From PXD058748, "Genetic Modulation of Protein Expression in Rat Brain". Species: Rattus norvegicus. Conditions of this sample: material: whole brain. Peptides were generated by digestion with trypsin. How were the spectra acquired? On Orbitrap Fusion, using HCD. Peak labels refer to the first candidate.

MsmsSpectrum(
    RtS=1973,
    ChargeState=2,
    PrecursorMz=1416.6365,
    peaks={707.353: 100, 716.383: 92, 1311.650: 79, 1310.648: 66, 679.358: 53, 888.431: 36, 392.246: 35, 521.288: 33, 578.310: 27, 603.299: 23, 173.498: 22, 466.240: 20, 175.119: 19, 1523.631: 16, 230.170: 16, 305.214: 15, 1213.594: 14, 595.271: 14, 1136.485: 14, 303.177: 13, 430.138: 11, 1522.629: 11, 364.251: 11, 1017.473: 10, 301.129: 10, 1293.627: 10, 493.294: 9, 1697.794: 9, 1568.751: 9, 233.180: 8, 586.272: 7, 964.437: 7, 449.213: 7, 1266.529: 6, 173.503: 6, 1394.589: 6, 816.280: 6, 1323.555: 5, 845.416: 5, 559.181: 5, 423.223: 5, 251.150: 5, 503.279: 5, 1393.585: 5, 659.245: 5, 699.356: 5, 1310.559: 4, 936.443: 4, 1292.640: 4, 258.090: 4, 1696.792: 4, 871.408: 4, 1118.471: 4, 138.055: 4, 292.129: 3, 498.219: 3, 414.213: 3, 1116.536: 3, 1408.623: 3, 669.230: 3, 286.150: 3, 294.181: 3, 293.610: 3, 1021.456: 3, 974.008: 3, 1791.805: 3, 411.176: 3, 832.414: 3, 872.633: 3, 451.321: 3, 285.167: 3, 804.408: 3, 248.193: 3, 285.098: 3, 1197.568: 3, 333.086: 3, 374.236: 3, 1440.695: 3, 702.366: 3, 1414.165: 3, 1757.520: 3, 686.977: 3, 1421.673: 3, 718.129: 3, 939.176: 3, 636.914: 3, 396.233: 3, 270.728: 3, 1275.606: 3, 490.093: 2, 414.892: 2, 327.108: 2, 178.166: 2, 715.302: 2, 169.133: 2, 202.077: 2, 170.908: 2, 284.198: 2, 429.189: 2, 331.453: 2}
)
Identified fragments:
m/z 175.119: y1
m/z 251.150: IH internal
m/z 258.090: PC[Carbamidomethyl] internal
m/z 285.167: y2-H2O
m/z 286.150: y2-NH3
m/z 292.129: YQ internal
m/z 294.181: PPV internal
m/z 301.129: HY internal
m/z 303.177: y2
m/z 305.214: intact tag
m/z 333.086: C[Carbamidomethyl]GD internal
m/z 364.251: a1
m/z 392.246: b1
m/z 414.213: IHY internal
m/z 423.223: EPPV internal
m/z 429.189: HYQ internal
m/z 430.138: PC[Carbamidomethyl]GD internal
m/z 449.213: y3-NH3
m/z 466.240: y3
m/z 493.294: a2
m/z 498.219: PVEGD internal
m/z 503.279: b2-H2O
m/z 521.288: b2
m/z 559.181: PC[Carbamidomethyl]GDE internal
m/z 578.310: b3
m/z 586.272: y4-NH3
m/z 595.271: PPVEGD internal
m/z 603.299: y4
m/z 679.358: a4
m/z 699.356: y5-NH3
m/z 707.353: b4
m/z 716.383: y5
m/z 804.408: b5
m/z 871.408: y7-NH3
m/z 888.431: y7
m/z 936.443: a6
m/z 964.437: b6
m/z 1017.473: y8
m/z 1021.456: b7
m/z 1116.536: y9
m/z 1118.471: b8-H2O
m/z 1136.485: b8
m/z 1213.594: y10
m/z 1292.640: y11-H2O
m/z 1293.627: y11-NH3
m/z 1310.648: y11
m/z 1311.650: y11 M+1
m/z 1393.585: b11
m/z 1394.589: b11 M+1
m/z 1421.673: y12-H2O
m/z 1522.629: b12
m/z 1523.631: b12 M+1
m/z 1696.792: y15
Interpretation: [TMTpro]-SEGEPC[Carbamidomethyl]GDEGAEPPVEGDIHYQR
Assignment confidence: 99%
Modified residues: a TMTpro tag on the N-terminus and carbamidomethylation on C6
Monoisotopic mass: 2831.2629 Da
Mass error: -1.6 ppm
Matched intensity: 81%
Bond coverage: 19 of 22
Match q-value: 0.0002
Source protein: Vesicular inhibitory amino acid transporter (Slc32a1, O35458)
Location: 65-87
Stretches of unproven order: E9-A11, G17-D18